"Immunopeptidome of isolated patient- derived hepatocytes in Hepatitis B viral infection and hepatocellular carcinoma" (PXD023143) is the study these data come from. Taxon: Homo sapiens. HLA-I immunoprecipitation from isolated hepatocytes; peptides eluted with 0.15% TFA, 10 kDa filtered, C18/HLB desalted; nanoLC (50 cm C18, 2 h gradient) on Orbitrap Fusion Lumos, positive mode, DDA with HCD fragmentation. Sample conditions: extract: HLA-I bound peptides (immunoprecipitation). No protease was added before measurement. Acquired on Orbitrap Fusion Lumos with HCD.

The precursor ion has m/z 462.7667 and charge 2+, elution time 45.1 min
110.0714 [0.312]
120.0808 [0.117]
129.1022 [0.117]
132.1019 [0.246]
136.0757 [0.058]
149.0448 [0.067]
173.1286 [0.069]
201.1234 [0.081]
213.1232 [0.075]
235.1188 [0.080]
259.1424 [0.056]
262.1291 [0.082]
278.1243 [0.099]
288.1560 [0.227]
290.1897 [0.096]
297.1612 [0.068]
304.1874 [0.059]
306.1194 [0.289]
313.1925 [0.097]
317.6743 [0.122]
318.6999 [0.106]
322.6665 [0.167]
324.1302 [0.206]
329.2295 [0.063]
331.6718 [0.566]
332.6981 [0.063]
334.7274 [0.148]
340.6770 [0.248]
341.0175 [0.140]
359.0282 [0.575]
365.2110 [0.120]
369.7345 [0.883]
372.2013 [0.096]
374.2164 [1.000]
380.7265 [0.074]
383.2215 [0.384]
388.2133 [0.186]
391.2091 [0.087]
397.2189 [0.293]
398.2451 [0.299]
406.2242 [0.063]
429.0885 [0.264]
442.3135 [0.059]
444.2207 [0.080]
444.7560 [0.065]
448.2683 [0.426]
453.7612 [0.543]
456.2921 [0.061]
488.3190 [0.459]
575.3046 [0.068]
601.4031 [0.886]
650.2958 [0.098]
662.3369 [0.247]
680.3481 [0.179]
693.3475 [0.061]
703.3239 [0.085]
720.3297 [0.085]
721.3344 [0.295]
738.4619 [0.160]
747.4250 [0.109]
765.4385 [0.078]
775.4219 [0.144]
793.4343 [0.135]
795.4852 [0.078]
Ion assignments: 110.0714 immonium H, 132.1019 y1, 173.1286 int. SI-CO, 201.1234 int. SI, 288.1560 b5-H2O++, 297.1612 b5++, 306.1194 b3-H2O, 324.1302 b3, 331.6718 b6-H2O++, 340.6770 b6++, 369.7345 y6++, 388.2133 b7-H2O++, 397.2189 b7++, 398.2451 y7++, 453.7612 precursor-H2O++, 488.3190 y4, 575.3046 b5-H2O, 601.4031 y5, 662.3369 b6-H2O, 680.3481 b6, 738.4619 y6, 765.4385 a7, 775.4219 b7-H2O, 793.4343 b7, 795.4852 y7
Suggested sequence: EGHLRSIL
Confidence in the match: 99%
Mods: none
Precursor mass error: -0.0 ppm
Intensity explained: 54%